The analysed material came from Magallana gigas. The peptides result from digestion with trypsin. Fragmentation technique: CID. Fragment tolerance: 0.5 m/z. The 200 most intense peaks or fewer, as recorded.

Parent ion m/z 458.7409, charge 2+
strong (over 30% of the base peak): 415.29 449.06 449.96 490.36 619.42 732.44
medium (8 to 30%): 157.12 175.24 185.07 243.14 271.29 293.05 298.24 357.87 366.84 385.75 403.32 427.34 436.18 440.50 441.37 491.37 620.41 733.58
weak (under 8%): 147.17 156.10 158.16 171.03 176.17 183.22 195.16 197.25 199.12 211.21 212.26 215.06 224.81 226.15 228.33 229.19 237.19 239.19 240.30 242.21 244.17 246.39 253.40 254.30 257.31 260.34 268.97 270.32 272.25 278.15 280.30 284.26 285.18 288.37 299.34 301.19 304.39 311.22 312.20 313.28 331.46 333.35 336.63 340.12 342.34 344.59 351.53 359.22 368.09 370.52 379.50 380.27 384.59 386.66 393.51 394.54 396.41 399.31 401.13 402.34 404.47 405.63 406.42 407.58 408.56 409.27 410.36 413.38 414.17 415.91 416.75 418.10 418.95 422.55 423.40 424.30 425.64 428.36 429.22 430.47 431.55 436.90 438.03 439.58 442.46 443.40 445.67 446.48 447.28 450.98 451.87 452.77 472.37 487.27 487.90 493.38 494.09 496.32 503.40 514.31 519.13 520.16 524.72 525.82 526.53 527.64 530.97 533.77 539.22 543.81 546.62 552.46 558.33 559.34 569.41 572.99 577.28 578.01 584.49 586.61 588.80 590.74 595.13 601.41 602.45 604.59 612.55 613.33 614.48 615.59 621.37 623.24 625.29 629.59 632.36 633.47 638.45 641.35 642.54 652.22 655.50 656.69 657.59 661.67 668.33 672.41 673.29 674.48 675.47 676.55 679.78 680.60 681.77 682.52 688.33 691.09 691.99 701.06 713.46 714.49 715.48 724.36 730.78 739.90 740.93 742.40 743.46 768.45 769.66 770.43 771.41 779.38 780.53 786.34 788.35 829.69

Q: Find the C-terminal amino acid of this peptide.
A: Arginine (R).

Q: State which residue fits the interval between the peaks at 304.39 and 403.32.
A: Between the peaks lies a gap of 98.93, matching valine (V), for which the residue mass is 99.07.

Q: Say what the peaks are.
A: y_1+ = 175.24, y_2+ = 304.39, y_3+ = 403.32, y_4+ = 490.36, y_5+ = 619.42, y_6+ = 732.44, y_6++ = 366.84, y_7++ = 415.29, b_2+ = 185.07, b_3+ = 298.24, b_4+ = 427.34, b_5+ = 514.31, b_6+ = 613.33, b_7+ = 742.40, y_5-H2O+ = 601.41, y_6-H2O++ = 357.87, b_3-H2O+ = 280.30, b_4-H2O+ = 409.27, b_7-H2O+ = 724.36, a_2+ or y_1-H2O+ = 157.12, parent-H2O++ = 449.96, y_3+ iso1 = 404.47, b_4+ iso1 = 428.36, y_4+ iso1 = 491.37, y_5-H2O+ iso1 = 602.45, b_6+ iso1 = 614.48, y_5+ iso1 = 620.41, y_6+ iso1 = 733.58, b_7+ iso1 = 743.46

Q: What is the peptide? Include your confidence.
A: SPIESVER (prob. 0.99)

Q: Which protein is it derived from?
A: Protein FAM136A (A0A8W8I1T1), residues 48 to 55 (other genes whose proteins hold it: 2).